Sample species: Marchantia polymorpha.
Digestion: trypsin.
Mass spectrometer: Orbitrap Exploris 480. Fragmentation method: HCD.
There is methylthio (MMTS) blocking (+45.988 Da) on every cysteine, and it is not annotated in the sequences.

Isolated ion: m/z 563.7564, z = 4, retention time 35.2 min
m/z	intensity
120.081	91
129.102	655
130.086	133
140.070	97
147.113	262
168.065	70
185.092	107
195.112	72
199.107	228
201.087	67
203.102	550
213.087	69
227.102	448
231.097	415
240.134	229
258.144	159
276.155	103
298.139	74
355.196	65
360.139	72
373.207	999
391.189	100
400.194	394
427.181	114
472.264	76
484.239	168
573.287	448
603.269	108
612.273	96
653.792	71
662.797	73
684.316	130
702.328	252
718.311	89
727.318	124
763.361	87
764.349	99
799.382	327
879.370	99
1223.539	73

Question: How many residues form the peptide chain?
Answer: 19 residues in total.

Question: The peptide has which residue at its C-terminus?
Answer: Residue: lysine (K).

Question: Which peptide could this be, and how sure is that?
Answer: TEEKFEDTKDTEPEAEPEK
Confidence: high, 99%

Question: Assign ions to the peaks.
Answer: 147.113 (y1) | 276.155 (y2) | 373.207 (y3) | 573.287 (y5) | 702.328 (y6) | 799.382 (y7) | 400.194 (y7++) | 231.097 (b2) | 360.139 (b3) | 764.349 (b6) | 879.370 (b7) | 1223.539 (b10) | 612.273 (b10++) | 662.797 (b11++) | 727.318 (b12++) | 129.102 (y1-H2O) | 130.086 (y1-NH3) | 258.144 (y2-H2O) | 355.196 (y3-H2O) | 484.239 (y4-H2O) | 684.316 (y6-H2O) | 391.189 (y7-H2O++) | 213.087 (b2-H2O) | 603.269 (b10-H2O++) | 653.792 (b11-H2O++) | 718.311 (b12-H2O++) | 203.102 (a2) | 199.107 (int EP-CO) | 201.087 (int EA) | 227.102 (int EP) | 298.139 (int PEA) | 427.181 (int EPEA) | 120.081 (immonium F)

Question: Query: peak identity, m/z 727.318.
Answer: The ion at m/z 727.318 is b12++, corresponding to the first 12 residues (TEEKFEDTKDTE), charge 2+.

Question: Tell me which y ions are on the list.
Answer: y1, y2, y3, y5, y6 and y7.